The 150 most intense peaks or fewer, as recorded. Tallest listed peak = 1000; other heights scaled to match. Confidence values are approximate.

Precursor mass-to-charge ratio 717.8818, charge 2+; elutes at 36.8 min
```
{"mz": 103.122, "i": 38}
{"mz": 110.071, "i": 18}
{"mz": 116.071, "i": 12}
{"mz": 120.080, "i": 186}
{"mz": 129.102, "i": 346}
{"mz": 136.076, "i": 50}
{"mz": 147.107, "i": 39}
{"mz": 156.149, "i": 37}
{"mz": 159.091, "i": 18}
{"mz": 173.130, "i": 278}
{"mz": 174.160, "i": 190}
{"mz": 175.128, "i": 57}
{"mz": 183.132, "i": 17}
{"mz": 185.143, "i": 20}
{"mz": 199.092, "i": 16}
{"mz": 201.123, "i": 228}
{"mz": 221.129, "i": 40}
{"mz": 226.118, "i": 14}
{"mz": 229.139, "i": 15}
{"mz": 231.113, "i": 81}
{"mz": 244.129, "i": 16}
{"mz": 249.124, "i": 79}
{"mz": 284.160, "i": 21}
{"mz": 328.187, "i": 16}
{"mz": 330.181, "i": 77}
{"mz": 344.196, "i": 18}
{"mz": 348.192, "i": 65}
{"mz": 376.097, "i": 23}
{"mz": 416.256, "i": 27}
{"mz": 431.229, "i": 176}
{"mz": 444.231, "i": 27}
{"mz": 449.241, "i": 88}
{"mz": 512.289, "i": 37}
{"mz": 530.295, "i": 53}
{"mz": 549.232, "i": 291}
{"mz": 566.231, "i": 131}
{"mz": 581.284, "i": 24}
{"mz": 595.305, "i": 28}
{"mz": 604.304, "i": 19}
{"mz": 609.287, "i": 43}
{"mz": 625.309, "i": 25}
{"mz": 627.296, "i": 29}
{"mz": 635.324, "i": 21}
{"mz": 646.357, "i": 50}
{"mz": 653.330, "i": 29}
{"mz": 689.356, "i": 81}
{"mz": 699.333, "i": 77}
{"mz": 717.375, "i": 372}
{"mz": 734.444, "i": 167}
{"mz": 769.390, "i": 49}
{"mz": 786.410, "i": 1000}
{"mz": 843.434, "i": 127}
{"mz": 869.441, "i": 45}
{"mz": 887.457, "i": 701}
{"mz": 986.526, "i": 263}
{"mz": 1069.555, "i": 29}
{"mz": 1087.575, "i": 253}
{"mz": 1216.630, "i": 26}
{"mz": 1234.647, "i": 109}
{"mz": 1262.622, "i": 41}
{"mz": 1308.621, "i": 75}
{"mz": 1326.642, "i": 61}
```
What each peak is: 689.356 (y6) | 786.410 (y7 +P) | 887.457 (y8 +T) | 444.231 (y8 2+) | 986.526 (y9 +V) | 1087.575 (y10 +T) | 1234.647 (y11 +F) | 201.123 (b2 +SI) | 348.192 (b3 +F) | 449.241 (b4 +T) | 769.390 (y7-NH3) | 869.441 (y8-H2O) | 1069.555 (y10-H2O) | 1216.630 (y11-H2O) | 330.181 (b3-H2O) | 431.229 (b4-H2O) | 530.295 (b5-H2O) | 173.130 (a2) | 221.129 (internal FT-CO) | 231.113 (internal FT-H2O) | 249.124 (internal FT) | 120.080 (imm. F)
Peptide call: SIFTVTPGSEQIR, 80% or SLFTVTPGSEQIR, 15%
Precursor neutral mass: 1433.749 Da

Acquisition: Protein digestion was performed with trypsin.